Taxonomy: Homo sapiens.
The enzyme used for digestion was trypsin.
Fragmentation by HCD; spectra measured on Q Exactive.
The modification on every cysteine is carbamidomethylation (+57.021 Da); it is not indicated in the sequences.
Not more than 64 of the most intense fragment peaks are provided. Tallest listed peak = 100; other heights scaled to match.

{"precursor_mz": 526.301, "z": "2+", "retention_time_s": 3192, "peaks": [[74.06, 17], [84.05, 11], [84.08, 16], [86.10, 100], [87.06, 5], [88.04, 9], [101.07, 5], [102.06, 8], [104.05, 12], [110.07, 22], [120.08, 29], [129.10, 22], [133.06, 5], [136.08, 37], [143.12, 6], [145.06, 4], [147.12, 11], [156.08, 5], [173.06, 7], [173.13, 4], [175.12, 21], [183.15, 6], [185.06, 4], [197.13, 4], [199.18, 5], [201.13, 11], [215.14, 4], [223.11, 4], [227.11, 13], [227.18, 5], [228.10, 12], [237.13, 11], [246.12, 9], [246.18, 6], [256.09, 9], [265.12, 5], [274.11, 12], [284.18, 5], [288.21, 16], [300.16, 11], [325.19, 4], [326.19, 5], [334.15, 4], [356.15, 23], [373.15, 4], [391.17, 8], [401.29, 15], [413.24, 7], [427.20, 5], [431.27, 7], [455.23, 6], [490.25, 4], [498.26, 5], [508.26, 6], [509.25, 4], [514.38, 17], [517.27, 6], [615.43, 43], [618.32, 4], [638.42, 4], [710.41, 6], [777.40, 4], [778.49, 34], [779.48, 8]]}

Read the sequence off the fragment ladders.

Precursor (2+) at m/z 526.301: neutral mass 1050.587 Da.

y series, read from the C-terminus, starting from water plus a proton (19.018):
y1 175.12: +156.10 = R
y2 288.21: +113.09 = L/I
y3 401.29: +113.08 = L/I
y4 514.38: +113.09 = L/I
y5 615.43: +101.05 = T
y6 778.49: +163.06 = Y
From the last y ion up to MH+: 273.10 = a gap (could be C(+57.02) + L/I, or S + W, in either order)

For the b series, read from the N-terminus and start from a proton (1.007):
b2 173.06: +172.05 = a gap (could be D + G, in either order)
b3 274.11: +101.05 = T

Result: [172.05 Da]TYTLLLR, incomplete where a mass is shown. Any L could be I.

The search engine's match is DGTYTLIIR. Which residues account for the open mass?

DG accounts for the 172.05 gap (calc. 172.048).
Peptide mass: 1050.571 Da (calculated).

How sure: very strong, 99%
Fragment ions: 74.06 (imm T); 86.10 (imm L/I); 88.04 (a1); 136.08 (imm Y); 145.06 (a2); 173.06 (b2); 175.12 (y1); 197.13 (internal TL-H2O); 199.18 (internal LI-CO); 215.14 (internal TL); 227.18 (internal LI); 237.13 (internal TY-CO); 246.12 (a3); 256.09 (b3-H2O); 265.12 (internal TY); 274.11 (b3); 288.21 (y2); 401.29 (y3); 431.27 (y7-H2O++); 514.38 (y4); 615.43 (y5); 778.49 (y6)